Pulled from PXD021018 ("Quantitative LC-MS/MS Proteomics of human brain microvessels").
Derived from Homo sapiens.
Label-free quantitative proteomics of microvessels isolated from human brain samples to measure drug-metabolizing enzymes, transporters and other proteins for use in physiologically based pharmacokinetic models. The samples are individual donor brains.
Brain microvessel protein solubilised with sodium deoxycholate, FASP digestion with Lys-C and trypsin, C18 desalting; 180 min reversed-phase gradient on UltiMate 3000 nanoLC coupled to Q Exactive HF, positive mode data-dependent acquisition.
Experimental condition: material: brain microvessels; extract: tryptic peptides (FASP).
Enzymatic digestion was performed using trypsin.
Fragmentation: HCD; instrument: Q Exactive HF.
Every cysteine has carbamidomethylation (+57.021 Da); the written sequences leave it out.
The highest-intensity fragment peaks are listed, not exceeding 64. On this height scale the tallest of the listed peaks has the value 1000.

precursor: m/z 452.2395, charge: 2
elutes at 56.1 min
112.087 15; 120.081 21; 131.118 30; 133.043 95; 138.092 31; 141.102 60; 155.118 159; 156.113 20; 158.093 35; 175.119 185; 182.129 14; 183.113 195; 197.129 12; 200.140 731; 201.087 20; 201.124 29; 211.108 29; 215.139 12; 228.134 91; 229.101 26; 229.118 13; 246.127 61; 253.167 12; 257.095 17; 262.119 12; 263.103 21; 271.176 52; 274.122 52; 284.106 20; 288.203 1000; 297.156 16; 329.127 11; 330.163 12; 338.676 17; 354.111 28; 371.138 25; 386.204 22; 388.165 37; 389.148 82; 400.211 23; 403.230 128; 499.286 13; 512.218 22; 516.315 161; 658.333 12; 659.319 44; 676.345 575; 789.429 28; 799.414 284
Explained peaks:
y1 +R: 175.119
y2 +L: 288.203
y3 +D: 403.230
y4 +L: 516.315
y5 +C: 676.345
y5^2: 338.676
y6 +L: 789.429
b2 +NL: 228.134
b3 +C: 388.165
y1-NH3: 158.093
y2-NH3: 271.176
y3-NH3: 386.204
y4-NH3: 499.286
y5-H2O: 658.333
y5-NH3: 659.319
y5-NH3^2: 330.163
b2-NH3: 211.108
b3-NH3: 371.138
a2: 200.140
int(LD-CO): 201.124
int(LD): 229.118
int(LC-CO): 246.127
int(LC): 274.122
int(CLD): 389.148
imm. R-NH3: 112.087
imm. C(cam): 133.043
Candidates, best first:
* NLCLDLR	0.99
Modified residues: only the fixed ones
Theoretical neutral mass: 902.4644 Da
Bonds covered: 6 of 6
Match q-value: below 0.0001
Precursor neutral mass: 902.464 Da
Peptide ends: one end was not made by the enzyme
Residues the ladder does not order: none